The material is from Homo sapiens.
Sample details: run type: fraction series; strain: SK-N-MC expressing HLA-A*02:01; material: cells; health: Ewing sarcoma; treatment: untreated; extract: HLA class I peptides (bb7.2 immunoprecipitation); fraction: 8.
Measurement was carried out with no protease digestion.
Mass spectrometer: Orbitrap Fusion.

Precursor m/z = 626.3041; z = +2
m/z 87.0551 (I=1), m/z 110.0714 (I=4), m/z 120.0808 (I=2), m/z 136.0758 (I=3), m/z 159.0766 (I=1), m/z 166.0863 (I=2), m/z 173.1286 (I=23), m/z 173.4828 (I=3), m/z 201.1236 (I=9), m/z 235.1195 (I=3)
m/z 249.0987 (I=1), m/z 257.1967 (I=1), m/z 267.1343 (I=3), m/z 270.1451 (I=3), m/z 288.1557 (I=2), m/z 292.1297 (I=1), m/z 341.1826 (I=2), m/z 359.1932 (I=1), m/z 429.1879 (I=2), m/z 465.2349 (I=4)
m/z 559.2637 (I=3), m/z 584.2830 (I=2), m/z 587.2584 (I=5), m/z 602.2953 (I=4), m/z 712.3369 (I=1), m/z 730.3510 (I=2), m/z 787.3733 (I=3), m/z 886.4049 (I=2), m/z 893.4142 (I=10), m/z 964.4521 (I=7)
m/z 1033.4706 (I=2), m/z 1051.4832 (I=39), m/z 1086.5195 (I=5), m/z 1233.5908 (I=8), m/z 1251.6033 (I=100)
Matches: {"SLSAYQHPTTF": "99%"}
Formula: C57H82N14O18 | Mass error: +0.4 ppm | Intensity explained: 90% | Bonds covered: 8 of 10 | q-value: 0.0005 | Protein match: Glutamine and serine-rich protein 1 (QSER1, Q2KHR3) | Species: Homo sapiens | Neutral mass: 1250.594 Da | Order taken from the database: S1-L2, P8-T9
Identified fragments: 166.0863 y1; 267.1343 y2; 465.2349 y4; 602.2953 y5; 730.3510 y6; 893.4142 y7; 964.4521 y8; 1051.4832 y9; 201.1236 b2; 288.1557 b3; 359.1932 b4; 787.3733 b7; 1086.5195 b10; 584.2830 y5-H2O; 712.3369 y6-H2O; 1033.4706 y9-H2O; 270.1451 b3-H2O; 341.1826 b4-H2O; 173.1286 a2; 1251.6033 p; 159.0766 internal-SA; 235.1195 internal-HP; 292.1297 internal-YQ; 429.1879 internal-YQH; 110.0714 imm. H; 120.0808 imm. F; 136.0758 imm. Y